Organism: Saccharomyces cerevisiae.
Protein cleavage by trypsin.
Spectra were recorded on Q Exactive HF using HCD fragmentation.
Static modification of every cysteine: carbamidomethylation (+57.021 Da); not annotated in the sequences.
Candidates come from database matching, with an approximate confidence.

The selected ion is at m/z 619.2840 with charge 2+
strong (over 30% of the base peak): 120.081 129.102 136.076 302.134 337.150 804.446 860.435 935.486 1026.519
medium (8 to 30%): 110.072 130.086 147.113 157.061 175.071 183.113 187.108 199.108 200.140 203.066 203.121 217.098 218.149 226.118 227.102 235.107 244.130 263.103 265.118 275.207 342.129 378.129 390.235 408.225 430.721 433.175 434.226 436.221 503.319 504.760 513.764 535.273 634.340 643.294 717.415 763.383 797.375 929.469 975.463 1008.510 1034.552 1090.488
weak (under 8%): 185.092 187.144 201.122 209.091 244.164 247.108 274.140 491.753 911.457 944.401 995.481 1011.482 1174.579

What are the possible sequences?
FDDPEVTTDAK, 99%

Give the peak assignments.
imm. F 120.081; y1-H2O+ 129.102; y1-NH3+ 130.086; y1+ 147.113; y2-H2O+ 200.140; y2-NH3+ 201.122; y2+ 218.149; a2+ 235.107; b2+ 263.103; DPE internal 342.129; b3+ 378.129; y8++ 430.721; y4+ 434.226; y5+ 535.273; y6+ 634.340; PEVTTD internal 643.294; y7+ 763.383; y8+ 860.435; y9+ 975.463; y10+ 1090.488

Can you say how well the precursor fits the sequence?
Error +2.0 ppm vs. calculated m/z 619.2828.